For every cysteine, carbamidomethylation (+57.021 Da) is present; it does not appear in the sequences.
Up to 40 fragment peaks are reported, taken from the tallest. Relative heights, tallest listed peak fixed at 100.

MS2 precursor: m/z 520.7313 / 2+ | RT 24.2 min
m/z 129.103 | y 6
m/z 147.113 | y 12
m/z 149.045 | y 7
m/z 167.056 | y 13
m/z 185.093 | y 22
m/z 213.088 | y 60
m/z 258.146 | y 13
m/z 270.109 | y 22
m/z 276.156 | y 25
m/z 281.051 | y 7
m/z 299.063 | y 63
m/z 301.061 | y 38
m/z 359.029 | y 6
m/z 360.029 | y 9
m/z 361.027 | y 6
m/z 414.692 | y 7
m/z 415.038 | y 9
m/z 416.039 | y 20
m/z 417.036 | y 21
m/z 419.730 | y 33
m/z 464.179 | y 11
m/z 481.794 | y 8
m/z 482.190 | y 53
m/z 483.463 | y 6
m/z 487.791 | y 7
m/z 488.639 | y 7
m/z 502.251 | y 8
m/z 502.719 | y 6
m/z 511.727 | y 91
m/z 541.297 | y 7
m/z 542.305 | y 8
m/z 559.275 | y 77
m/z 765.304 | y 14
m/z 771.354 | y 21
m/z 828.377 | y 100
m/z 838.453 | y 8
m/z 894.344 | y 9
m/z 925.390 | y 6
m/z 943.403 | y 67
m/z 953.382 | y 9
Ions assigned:
129.103,y1-H2O
147.113,y1
185.093,a2
213.088,b2
258.146,y2-H2O
270.109,b3
276.156,y2
414.692,y8^2
464.179,b5-H2O
482.190,b5
502.251,y4
511.727,precursor-H2O^2
559.275,y5
765.304,b8
771.354,y7
828.377,y8
894.344,b9
925.390,y9-H2O
943.403,y9
Likeliest peptide: PDGPDGPEEK
Match confidence: 0.99
Formula: C43H65N11O19
Matched intensity: 68%
Bond coverage: 7 of 9
Source protein: U1 small nuclear ribonucleoprotein 70 kDa (SNRNP70, P08621)
Residues: 337-346
Protein's organism: Homo sapiens

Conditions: Origin (species): Homo sapiens. Fragmentation method: HCD.